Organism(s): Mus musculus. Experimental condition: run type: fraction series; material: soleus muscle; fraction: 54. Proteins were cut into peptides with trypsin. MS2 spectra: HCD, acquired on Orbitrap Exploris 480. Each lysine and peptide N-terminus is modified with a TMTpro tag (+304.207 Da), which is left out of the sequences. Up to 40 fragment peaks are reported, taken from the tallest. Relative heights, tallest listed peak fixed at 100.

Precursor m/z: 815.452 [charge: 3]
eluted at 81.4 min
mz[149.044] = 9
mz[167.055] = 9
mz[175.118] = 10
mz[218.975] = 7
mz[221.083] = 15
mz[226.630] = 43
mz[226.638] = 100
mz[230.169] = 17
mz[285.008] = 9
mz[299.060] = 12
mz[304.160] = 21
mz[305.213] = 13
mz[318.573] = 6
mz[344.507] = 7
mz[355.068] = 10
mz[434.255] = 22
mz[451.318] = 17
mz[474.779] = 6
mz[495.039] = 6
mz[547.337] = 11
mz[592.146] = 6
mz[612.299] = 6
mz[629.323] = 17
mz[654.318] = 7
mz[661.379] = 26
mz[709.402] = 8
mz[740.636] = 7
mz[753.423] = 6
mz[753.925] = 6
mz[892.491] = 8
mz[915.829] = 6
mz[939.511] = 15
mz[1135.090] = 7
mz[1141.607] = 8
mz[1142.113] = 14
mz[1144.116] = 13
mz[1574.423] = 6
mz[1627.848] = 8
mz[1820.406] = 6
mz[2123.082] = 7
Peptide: ELNPEEGKMVEEK
Confidence: 0.85
Calculated mass: 2443.3450 Da; Explained intensity: 25%; Backbone bonds with an ion: 6 of 12; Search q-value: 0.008; Organism: Mus musculus; Stretches of unproven order: P4-K8, M9-V10
Ion assignments: 305.213 whole tag, 434.255 b1, 451.318 y1, 547.337 b2, 661.379 b3, 709.402 y3, 753.423 b8^2, 753.925 b8^2 isotope, 892.491 y10^2, 939.511 y5